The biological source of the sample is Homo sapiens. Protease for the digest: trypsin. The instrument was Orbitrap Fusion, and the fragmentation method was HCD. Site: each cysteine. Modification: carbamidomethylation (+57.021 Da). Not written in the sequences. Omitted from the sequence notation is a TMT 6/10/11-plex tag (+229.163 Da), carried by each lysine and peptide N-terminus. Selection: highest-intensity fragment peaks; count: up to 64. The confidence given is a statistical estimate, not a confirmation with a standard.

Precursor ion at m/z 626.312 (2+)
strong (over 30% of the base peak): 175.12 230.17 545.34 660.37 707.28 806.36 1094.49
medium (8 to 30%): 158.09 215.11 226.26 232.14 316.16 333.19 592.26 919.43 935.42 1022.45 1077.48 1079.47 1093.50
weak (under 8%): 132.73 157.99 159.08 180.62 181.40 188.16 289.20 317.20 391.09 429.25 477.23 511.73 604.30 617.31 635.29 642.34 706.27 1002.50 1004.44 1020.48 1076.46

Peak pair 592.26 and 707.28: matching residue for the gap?
A difference of 115.02 is observed; it matches aspartate (D), residue mass 115.03.

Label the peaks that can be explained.
m/z 158.09: y1-NH3
m/z 159.08: internal-TG
m/z 175.12: y1
m/z 215.11: y2-NH3
m/z 230.17: whole tag
m/z 232.14: y2
m/z 289.20: a1
m/z 316.16: y3-NH3
m/z 317.20: b1
m/z 333.19: y3
m/z 391.09: internal-CDD
m/z 429.25: y4-NH3
m/z 477.23: b2
m/z 545.34: y5
m/z 592.26: b3
m/z 617.31: precursor-H2O 2+
m/z 660.37: y6
m/z 707.28: b4
m/z 806.36: b5
m/z 919.43: b6
m/z 935.42: y8
m/z 1020.48: b7

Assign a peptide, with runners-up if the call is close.
SCDDVITGR (0.99)

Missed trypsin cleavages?
No site was missed.